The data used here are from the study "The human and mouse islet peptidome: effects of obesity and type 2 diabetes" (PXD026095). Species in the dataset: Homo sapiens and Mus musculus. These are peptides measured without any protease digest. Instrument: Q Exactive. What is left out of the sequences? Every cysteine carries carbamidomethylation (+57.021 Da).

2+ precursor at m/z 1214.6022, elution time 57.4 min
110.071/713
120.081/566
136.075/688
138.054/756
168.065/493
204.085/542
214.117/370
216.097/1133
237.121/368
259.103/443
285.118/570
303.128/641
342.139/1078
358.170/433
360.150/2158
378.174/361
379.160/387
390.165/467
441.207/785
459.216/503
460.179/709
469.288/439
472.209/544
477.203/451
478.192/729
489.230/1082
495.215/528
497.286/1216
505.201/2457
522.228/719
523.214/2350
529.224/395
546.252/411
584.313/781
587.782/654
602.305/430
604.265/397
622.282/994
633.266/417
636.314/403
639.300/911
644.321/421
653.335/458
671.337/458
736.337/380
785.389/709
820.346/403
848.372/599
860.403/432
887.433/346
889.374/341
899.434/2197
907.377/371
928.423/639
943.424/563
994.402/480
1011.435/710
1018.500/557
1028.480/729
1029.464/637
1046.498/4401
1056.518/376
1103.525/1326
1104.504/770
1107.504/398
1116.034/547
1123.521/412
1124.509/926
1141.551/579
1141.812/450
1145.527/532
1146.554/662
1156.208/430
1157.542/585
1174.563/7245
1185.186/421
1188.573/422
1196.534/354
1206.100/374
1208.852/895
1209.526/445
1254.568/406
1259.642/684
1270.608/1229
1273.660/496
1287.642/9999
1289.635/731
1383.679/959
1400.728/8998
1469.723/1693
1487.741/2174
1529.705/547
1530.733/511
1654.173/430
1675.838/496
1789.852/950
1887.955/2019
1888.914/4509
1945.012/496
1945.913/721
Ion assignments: y6 639.30, y10 1028.48, y11 +L 1141.55, b4 497.29, b5 +S 584.31, b7 +SN 785.39, b8 +N 899.43, b9 +F 1046.50, b10 +G 1103.53, b11 +A 1174.56, b11++ 587.78, b12 +I 1287.64, b12++ 644.32, b13 +L 1400.73, b14 +S 1487.74, b16 +ST 1675.84, b17 +N 1789.85, y3-H2O 378.17, y3-NH3 379.16, y5-H2O 522.23, y5-NH3 523.21, y6-NH3 622.28, y7-NH3 736.34, y10-NH3 1011.44, y11-H2O 1123.52, y11-NH3 1124.51, b6-H2O 653.34, b9-NH3 1029.46, b11-NH3 1157.54, b12-NH3 1270.61, b13-NH3 1383.68, b22-NH3++ 1116.03, a4 469.29, a9 1018.50, a12 1259.64, p-NH3++ 1206.10, internal NV 214.12, internal TN 216.10, internal GSN 259.10, internal STN-H2O 285.12, internal STN 303.13, internal NVGS 358.17, internal GSNT 360.15, immonium H 110.07, immonium F 120.08, immonium Y 136.08
Peptide: FLVHSSNNFGAILSSTNVGSNTY-(amid), probability 99%
Mods: amidation on the C-terminus | Calculated mass: 2427.1819 Da | Precursor mass error: +3.3 ppm | Cleavages seen: 12 of 22 | Organism: Homo sapiens | Precursor neutral mass: 2427.190 Da | Residues whose order the peaks leave open: F1-H4, S6-N7, S15-T16, V18-Y23